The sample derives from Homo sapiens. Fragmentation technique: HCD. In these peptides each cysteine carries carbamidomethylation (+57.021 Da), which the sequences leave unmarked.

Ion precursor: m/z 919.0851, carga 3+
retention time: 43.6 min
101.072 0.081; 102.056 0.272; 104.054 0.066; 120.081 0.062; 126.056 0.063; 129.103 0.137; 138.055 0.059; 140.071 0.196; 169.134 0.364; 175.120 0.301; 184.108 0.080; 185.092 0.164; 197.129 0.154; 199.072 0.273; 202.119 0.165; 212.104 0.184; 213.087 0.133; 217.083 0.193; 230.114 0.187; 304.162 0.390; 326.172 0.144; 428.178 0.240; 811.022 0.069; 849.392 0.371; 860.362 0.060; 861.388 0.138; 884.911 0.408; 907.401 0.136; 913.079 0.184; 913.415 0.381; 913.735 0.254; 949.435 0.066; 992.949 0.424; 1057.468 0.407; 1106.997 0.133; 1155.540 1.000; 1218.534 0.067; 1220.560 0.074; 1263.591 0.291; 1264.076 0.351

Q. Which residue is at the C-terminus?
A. Arginine, symbol R.

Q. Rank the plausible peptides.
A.
1) QTSEPVESEAPPREPMEAEEVEER	0.99

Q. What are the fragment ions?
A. 101.07 [a1], 102.06 [immonium E], 104.05 [immonium M], 169.13 [internal-PV-CO], 175.12 [y1], 197.13 [internal-PV], 199.07 [internal-SE-H2O], 202.12 [a2], 212.10 [b2-H2O], 213.09 [b2-NH3], 217.08 [internal-SE], 230.11 [b2], 304.16 [y2], 326.17 [internal-EPV], 428.18 [b4-H2O], 849.39 [y14^2+], 861.39 [y7], 884.91 [y15^2+], 913.08 [p-H2O^3+], 913.42 [p-NH3^3+], 949.44 [y16^2+], 992.95 [y17^2+], 1057.47 [y18^2+], 1107.00 [y19^2+], 1155.54 [y20^2+], 1218.53 [y10], 1263.59 [y22^2+]

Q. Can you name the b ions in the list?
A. b2.

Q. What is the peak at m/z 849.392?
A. m/z: 849.392 | Ion: y14^2+ | Description: the last 14 residues (PPREPMEAEEVEER), charge 2+

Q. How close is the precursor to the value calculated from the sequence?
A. Theoretical m/z 919.0836; mass error +1.6 ppm.

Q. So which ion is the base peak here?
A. At m/z 1155.540 the ion is y20^2+, which denotes the last 20 residues (PVESEAPPREPMEAEEVEER), charge 2+.